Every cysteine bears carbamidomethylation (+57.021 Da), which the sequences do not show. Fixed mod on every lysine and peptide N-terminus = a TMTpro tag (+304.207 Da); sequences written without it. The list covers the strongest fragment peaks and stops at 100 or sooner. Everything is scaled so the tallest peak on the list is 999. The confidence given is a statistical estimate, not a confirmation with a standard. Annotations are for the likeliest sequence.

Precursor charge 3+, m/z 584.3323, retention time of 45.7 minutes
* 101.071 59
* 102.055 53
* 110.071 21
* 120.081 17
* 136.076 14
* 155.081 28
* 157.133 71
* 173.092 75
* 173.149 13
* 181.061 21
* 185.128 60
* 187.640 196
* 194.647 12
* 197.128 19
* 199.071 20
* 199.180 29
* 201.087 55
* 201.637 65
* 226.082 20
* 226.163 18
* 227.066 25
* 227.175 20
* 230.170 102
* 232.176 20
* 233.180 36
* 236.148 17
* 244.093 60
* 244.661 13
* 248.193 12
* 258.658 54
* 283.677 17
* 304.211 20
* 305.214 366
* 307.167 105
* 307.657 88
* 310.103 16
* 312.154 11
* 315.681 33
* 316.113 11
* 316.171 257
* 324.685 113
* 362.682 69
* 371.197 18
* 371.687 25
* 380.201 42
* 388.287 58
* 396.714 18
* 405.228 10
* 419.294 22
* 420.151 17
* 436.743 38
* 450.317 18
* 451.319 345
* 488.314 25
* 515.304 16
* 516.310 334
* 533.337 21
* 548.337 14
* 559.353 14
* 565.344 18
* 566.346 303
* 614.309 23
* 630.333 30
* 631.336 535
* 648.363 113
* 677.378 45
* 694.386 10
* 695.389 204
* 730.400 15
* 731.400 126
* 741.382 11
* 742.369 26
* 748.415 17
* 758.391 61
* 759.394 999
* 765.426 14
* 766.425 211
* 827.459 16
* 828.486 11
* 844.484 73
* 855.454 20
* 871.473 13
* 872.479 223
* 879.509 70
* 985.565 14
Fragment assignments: {"101.071": "imm Q", "102.055": "imm E", "157.133": "int LA-CO", "173.092": "int AE-CO", "185.128": "int LA", "199.180": "int IL-CO", "201.087": "int AE", "226.163": "y1 2+", "227.175": "int IL", "244.093": "int DQ", "283.677": "y2 2+", "305.214": "cleaved tag", "316.113": "int AED", "451.319": "y1", "488.314": "a2", "516.310": "b2", "548.337": "y2-H2O", "566.346": "y2", "614.309": "b3-NH3", "631.336": "b3", "677.378": "y3-H2O", "695.389": "y3", "731.400": "a4", "741.382": "b4-H2O", "742.369": "b4-NH3", "748.415": "y4-H2O", "759.394": "b4", "766.425": "y4", "844.484": "a5", "855.454": "b5-NH3", "872.479": "b5", "879.509": "y5", "985.565": "b6"}
Rank 1: PNDQILAEDK
Confidence in the match: firm, 99%
Close rivals: none in contention
Modifications: only the fixed ones
Elemental formula: C64[13C]14H129N15[15N]4O25
Theoretical neutral mass: 1749.9758 Da
Explained intensity: 69%
Bond coverage: 8 of 9
Source protein: Adenosine kinase (ADK, P55263)
Organism: Homo sapiens
Measured neutral mass: 1749.975 Da
Order not shown by the fragments: P1-N2

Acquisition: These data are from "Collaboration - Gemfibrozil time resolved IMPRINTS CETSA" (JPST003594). Sample organism: Homo sapiens. The protease used was trypsin. Measured on Q Exactive (HCD).